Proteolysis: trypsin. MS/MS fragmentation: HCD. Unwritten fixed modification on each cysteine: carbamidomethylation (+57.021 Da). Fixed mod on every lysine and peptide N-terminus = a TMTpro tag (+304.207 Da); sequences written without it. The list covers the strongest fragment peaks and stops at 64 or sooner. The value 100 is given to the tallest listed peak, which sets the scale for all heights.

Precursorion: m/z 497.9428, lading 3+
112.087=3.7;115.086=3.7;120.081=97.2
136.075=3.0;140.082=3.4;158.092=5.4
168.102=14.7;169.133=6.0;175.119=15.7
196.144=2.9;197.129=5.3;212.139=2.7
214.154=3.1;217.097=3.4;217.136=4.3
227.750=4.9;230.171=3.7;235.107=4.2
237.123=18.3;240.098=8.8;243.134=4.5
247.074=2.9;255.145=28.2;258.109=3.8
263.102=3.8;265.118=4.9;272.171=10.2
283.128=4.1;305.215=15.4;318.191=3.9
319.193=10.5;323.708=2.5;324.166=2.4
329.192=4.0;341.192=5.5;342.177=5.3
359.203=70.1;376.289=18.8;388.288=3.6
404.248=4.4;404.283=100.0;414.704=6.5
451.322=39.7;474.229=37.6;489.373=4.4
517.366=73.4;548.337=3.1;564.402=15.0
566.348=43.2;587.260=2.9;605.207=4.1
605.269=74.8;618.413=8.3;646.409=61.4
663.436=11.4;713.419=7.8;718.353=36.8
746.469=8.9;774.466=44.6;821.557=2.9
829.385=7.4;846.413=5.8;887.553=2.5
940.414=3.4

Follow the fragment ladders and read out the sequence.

The precursor ion at m/z 497.9428 carries charge 3+, so its neutral mass is 1490.807 Da.

Stepping through the y ions from the C-terminus, beginning from water plus a proton (19.018):
y1 175.119: +156.101 = R
y2 272.171: +97.052 = P
y3 359.203: +87.032 = S
y4 474.229: +115.026 = D
y5 605.269: +131.040 = M
y6 718.353: +113.084 = L/I
y7 846.413: +128.060 = Q
MH+ minus the last y ion: 645.40 = an unresolved gap

For the b series, read from the N-terminus and start from a proton (1.007):
b1 404.283: +403.276 = V with the terminal +304.21
b2 517.366: +113.083 = L/I
b3 646.409: +129.043 = E
b4 774.466: +128.057 = Q
b5 887.553: +113.087 = L/I

Peptide matched to the spectrum: VLEQIMDSPR, computed mass 1490.809 Da. The steps do not tell L from I, so the letters chosen there are not shown by the ladders.

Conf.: 0.99
Peak annotations: 112.09 Imm-R-NH3; 158.09 y1-NH3; 175.12 y1; 240.10 EQ-H2O internal; 243.13 LE internal; 247.07 MD internal; 255.15 y2-NH3; 258.11 EQ internal; 272.17 y2; 305.22 whole tag; 341.19 y3-H2O; 342.18 y3-NH3; 359.20 y3; 376.29 a1; 404.28 b1; 414.70 y7-H2O(2+); 474.23 y4; 489.37 a2; 517.37 b2; 587.26 y5-H2O; 605.27 y5; 618.41 a3; 646.41 b3; 718.35 y6; 746.47 a4; 774.47 b4; 829.39 y7-NH3; 846.41 y7; 887.55 b5